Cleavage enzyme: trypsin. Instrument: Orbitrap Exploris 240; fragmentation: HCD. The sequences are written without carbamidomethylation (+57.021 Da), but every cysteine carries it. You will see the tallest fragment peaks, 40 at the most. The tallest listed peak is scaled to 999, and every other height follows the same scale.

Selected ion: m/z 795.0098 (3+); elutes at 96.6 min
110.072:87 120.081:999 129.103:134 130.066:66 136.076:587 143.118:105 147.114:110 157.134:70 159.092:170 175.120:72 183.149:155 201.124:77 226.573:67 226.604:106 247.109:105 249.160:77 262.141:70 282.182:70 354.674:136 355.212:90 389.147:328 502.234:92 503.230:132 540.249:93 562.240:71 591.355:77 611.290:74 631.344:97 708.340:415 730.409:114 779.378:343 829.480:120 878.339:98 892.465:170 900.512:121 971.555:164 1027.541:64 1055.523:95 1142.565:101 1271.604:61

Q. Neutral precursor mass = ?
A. 2382.008 Da, calculated as (m/z − 1.00728) × 3.

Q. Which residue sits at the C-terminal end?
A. Lysine, i.e. K.

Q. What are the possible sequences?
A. (-17.03)-QYNLDNM(+15.99)MDGFYIAPAFMDK
How sure: very likely, 90%
Not ruled out: (-17.03)-QYNLDNMM(+15.99)DGFYIAPAFMDK - long shot, 10%

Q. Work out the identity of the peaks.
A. immonium F (120.081), y1-H2O (129.103), immonium Y (136.076), y1 (147.114), a2 (247.109), y2 (262.141), int(IAP) (282.182), y6(2+) (354.674), b3 (389.147), b4 (502.234), y4 (540.249), int(PAFMD) (562.240), y5 (611.290), y6 (708.340), y7 (779.378), b7 (878.339), y8 (892.465), y9 (1055.523)

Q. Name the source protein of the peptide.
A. Ribulose bisphosphate carboxylase/oxygenase activase, chloroplastic (RCA, P10896), residues 121 to 140 (other genes whose proteins hold it: 1).

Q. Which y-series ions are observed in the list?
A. y1, y2, y4, y5, y6, y7, y8 and y9.

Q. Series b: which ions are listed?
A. b3, b4 and b7.

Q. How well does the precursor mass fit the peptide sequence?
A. The calculated m/z is 795.0075, so the error is +2.9 ppm.